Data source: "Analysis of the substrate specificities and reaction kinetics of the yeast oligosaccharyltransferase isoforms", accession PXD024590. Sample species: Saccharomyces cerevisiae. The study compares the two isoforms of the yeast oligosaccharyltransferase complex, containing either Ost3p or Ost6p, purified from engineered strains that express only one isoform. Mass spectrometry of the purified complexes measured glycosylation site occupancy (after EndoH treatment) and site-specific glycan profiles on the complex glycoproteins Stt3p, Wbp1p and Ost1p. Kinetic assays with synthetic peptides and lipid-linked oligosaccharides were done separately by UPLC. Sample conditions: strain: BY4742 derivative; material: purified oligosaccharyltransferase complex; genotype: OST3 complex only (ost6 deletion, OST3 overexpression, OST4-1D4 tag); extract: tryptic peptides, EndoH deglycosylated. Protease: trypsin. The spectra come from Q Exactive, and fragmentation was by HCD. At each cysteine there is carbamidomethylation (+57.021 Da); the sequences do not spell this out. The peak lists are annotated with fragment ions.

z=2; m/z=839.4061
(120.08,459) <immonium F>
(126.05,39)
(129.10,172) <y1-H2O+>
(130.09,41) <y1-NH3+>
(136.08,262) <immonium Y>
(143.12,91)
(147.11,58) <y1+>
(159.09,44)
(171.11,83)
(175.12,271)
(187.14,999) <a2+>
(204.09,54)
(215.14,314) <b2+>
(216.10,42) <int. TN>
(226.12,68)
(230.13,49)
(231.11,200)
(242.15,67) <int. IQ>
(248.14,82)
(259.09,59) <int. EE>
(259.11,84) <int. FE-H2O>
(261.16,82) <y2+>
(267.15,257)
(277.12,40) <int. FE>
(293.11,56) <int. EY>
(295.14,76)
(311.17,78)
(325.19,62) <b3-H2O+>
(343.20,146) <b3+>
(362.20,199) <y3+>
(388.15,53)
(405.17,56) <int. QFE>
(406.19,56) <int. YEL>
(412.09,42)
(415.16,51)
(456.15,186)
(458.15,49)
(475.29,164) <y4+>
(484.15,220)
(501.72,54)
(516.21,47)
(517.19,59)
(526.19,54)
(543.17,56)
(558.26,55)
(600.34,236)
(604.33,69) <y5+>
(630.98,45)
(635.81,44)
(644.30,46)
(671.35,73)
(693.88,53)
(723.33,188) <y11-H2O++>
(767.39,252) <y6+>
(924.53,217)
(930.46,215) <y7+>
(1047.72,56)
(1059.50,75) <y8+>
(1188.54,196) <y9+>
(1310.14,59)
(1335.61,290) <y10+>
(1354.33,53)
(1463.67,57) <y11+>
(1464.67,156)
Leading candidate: TIQFEEYYELTNK
Estimated confidence: 99%
Modified residues: none
Calculated mass: 1676.7934 Da
Precursor mass error: +2.5 ppm
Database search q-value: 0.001
From protein: Dolichyl-diphosphooligosaccharide--protein glycosyltransferase subunit 1 (OST1, P41543)
Position in protein: 248-260
Species: Saccharomyces cerevisiae
Cleavage: one end was not made by the enzyme
Order not shown by the fragments: T1-I2